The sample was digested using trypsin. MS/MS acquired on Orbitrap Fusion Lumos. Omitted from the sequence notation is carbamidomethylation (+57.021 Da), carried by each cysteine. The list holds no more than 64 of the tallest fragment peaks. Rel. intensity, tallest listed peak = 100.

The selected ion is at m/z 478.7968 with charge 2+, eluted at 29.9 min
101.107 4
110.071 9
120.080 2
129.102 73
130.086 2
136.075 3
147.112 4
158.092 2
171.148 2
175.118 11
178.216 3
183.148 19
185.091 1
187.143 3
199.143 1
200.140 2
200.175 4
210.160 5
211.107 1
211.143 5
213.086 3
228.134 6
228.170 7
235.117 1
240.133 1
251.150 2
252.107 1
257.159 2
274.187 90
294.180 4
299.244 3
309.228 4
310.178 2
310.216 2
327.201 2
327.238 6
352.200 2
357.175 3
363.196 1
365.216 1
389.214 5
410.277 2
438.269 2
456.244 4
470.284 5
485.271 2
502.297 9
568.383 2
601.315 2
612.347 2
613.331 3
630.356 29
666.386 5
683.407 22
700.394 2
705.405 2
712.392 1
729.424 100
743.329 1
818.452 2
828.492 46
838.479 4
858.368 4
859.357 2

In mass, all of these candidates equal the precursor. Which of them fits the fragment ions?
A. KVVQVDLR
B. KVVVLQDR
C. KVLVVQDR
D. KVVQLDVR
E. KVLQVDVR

D

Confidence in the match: 99%
What each peak is: [(175.12, "y1"), (274.19, "y2"), (389.21, "y3"), (502.30, "y4"), (630.36, "y5"), (729.42, "y6"), (365.22, "y6^2+"), (828.49, "y7"), (228.17, "b2"), (327.24, "b3"), (568.38, "b5"), (683.41, "b6"), (158.09, "y1-NH3"), (257.16, "y2-NH3"), (485.27, "y4-NH3"), (612.35, "y5-H2O"), (613.33, "y5-NH3"), (712.39, "y6-NH3"), (210.16, "b2-H2O"), (211.14, "b2-NH3"), (309.23, "b3-H2O"), (310.22, "b3-NH3"), (438.27, "b4-NH3"), (666.39, "b6-NH3"), (101.11, "a1"), (200.18, "a2"), (299.24, "a3"), (470.28, "prec-NH3^2+"), (171.15, "internal VV-CO"), (199.14, "internal VV"), (200.14, "internal VQ-CO"), (228.13, "internal VQ"), (327.20, "internal VVQ"), (357.18, "internal QLD"), (456.24, "internal VQLD")]